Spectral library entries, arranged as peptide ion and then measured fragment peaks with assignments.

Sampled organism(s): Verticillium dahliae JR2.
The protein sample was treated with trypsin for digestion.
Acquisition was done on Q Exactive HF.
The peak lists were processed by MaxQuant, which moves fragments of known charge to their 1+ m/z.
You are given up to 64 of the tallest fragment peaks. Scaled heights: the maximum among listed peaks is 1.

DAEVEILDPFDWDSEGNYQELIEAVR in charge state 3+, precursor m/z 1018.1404
229.118;0.150 [int. EV] 274.187;0.131 [y2] 302.112;0.087 [int. DW] 316.114;1.000 [b3]
345.224;0.398 [y3] 360.154;0.339 [int. DPF] 415.182;0.374 [b4] 474.269;0.459 [y4]
544.223;0.497 [b5] 587.351;0.192 [y5] 657.309;0.361 [b6] 661.270;0.312
700.435;0.333 [y6] 776.294;0.108 829.471;0.511 [y7] 873.393;0.082
957.530;0.529 [y8] 1120.593;0.224 [y9] 1291.657;0.507 [y11] 1292.642;0.120
1335.447;0.171 1507.736;0.389 [y13] 1605.704;0.125 1622.749;0.330 [y14]
1808.819;0.153
Match confidence: 99%